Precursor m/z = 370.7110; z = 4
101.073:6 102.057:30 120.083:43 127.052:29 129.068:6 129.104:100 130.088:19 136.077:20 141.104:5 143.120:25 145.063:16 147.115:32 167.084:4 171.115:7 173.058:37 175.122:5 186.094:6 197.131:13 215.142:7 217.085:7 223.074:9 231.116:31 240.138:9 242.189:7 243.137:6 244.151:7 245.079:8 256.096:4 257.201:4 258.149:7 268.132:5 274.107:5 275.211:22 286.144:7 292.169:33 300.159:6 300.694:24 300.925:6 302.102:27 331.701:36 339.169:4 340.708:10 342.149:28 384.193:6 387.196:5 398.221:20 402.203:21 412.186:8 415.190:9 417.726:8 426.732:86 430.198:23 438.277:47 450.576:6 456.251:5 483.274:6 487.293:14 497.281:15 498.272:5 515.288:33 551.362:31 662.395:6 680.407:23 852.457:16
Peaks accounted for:
- y1 +K, 147.115
- y2 +K, 275.211
- y3 +Y, 438.277
- y4 +I, 551.362
- y5 +E, 680.407
- y5++, 340.708
- y6++ +D, 398.221
- y7 +G, 852.457
- y7++, 426.732
- y8++ +L, 483.274
- y12+++, 456.251
- b2 +LK, 242.189
- b5 +ESG, 515.288
- b5++, 258.149
- y1-H2O, 129.104
- y1-NH3, 130.088
- y2-H2O, 257.201
- y5-H2O, 662.395
- y5-H2O++, 331.701
- y7-H2O++, 417.726
- b5-H2O, 497.281
- a5, 487.293
- internal-SG-H2O, 127.052
- internal-GL-CO, 143.120
- internal-SG, 145.063
- internal-GL, 171.115
- internal-GD, 173.058
- internal-EI-CO, 215.142
- internal-ES, 217.085
- internal-EI, 243.137
- internal-DE, 245.079
- internal-ESG-H2O, 256.096
- internal-ESG, 274.107
- internal-LGD, 286.144
- internal-YK, 292.169
- internal-GDE, 302.102
- internal-KESG, 402.203
- internal-LGDE, 415.190
- Imm-E, 102.057
- Imm-Y, 136.077
Match: LKESGLGDEIYKK
Match probability: 50%
Alternatives: LKESGIGDEIYKK [50%]

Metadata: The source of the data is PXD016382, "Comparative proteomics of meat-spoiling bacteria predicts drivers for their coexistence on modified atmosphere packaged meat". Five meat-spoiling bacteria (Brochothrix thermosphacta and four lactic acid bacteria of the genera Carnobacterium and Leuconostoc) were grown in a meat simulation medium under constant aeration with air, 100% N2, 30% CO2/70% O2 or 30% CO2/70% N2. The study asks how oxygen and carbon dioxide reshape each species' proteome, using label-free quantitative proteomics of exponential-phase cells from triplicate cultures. Conditions of this sample: material: bacterial cells; medium: meat simulation medium; time: exponential growth phase. Digest: trypsin. Measured on Q Exactive HF-X (HCD).